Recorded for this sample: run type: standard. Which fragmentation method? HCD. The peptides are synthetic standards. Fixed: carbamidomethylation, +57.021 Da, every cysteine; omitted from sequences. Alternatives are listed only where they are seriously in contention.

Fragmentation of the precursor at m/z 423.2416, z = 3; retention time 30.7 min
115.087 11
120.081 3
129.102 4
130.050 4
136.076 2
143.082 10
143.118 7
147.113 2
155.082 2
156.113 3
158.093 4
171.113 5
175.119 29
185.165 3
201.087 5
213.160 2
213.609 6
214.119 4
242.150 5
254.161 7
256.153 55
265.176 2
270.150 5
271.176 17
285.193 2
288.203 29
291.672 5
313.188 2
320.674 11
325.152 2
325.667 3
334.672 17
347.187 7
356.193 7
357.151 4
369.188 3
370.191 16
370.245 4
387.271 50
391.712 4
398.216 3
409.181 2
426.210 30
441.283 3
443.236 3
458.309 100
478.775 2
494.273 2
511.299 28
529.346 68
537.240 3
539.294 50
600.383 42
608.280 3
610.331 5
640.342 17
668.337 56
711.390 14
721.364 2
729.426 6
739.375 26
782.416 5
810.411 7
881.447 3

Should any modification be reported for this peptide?
No modifications to list.

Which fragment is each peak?
- int. AA-CO, 115.087
- int. AA, 143.082
- int. GL-CO, 143.118
- y1-NH3, 158.093
- int. GL, 171.113
- y1, 175.119
- int. VL-CO, 185.165
- int. EA, 201.087
- int. VL, 213.160
- b4++, 213.609
- int. AAA, 214.119
- int. AAV, 242.150
- b2, 254.161
- y5++, 265.176
- b5++, 270.150
- y2-NH3, 271.176
- y2, 288.203
- int. AAAV, 313.188
- b6-H2O++, 325.667
- b6++, 334.672
- b3, 369.188
- b7++, 370.191
- y3-NH3, 370.245
- y3, 387.271
- a4, 398.216
- b4-NH3, 409.181
- b4, 426.210
- y4-NH3, 441.283
- y4, 458.309
- a5, 511.299
- y5, 529.346
- b5, 539.294
- y6, 600.383
- a6, 640.342
- b6, 668.337
- b7-H2O, 721.364
- y7, 729.426
- b7, 739.375
- a8, 782.416
- b8, 810.411
- b9, 881.447

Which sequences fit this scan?
PRDGLEAAAVLR, 99%